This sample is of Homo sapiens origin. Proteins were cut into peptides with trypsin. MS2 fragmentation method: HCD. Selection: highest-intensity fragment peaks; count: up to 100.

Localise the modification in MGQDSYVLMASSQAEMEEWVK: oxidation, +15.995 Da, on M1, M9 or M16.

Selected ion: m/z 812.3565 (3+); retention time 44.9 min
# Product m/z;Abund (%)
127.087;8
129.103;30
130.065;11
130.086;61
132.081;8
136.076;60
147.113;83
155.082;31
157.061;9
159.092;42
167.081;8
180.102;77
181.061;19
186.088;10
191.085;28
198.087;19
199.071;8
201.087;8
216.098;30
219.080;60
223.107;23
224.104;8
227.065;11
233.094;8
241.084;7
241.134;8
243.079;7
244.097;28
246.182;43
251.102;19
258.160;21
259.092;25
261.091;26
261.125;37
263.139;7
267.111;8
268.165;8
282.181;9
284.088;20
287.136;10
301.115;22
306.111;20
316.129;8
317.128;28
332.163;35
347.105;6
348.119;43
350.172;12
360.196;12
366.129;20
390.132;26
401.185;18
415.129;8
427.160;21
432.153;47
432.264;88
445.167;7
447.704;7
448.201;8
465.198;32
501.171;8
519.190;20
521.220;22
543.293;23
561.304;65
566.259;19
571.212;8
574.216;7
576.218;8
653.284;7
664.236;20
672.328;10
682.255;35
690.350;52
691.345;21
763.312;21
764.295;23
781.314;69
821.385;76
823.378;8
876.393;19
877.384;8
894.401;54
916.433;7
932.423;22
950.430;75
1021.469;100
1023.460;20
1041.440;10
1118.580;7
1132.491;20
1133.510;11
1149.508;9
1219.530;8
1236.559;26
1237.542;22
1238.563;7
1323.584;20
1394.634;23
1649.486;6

The modification is on M9: MGQDSYVLM[+15.9949]ASSQAEMEEWVK. The fragment evidence, y6 at 821.385, y8 at 1021.469 and y10 at 1236.559, agrees with M9 but not with M16. Putting the modification on M9 matches b4 at 432.153, b7 at 781.314 and b8 at 894.401; putting it on M1 does not.

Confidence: 99%
Fragment ions:
147.113  y1
246.182  y2
432.264  y3
561.304  y4
690.350  y5
821.385  y6
950.430  y7
1021.469  y8
1149.508  y9
1236.559  y10
1323.584  y11
1394.634  y12
317.128  b3
432.153  b4
519.190  b5
682.255  b6
781.314  b7
894.401  b8
1041.440  b9
129.103  y1-H2O
130.086  y1-NH3
543.293  y4-H2O
672.328  y5-H2O
932.423  y7-H2O
1132.491  y9-NH3
566.259  y9-H2O++
1219.530  y10-NH3
653.284  y11-H2O++
415.129  b4-NH3
501.171  b5-H2O
664.236  b6-H2O
763.312  b7-H2O
764.295  b7-NH3
876.393  b8-H2O
877.384  b8-NH3
186.088  internal GQ
191.085  internal M[+15.9949]A-CO
198.087  internal SQ-H2O
201.087  internal AE
216.098  internal SQ
219.080  internal M[+15.9949]A
223.107  internal SY-CO
233.094  internal EM-CO
241.084  internal EE-H2O
243.079  internal EM-H2O
251.102  internal SY
259.092  internal EE
261.091  internal EM
261.125  internal LM[+15.9949]
263.139  internal YV
287.136  internal SQA
301.115  internal GQD
306.111  internal M[+15.9949]AS
316.129  internal EW
332.163  internal LM[+15.9949]A
348.119  internal DSY-H2O
350.172  internal SYV
360.196  internal VLM[+15.9949]
366.129  internal DSY
390.132  internal EME
465.198  internal DSYV
136.076  immonium Y
159.092  immonium W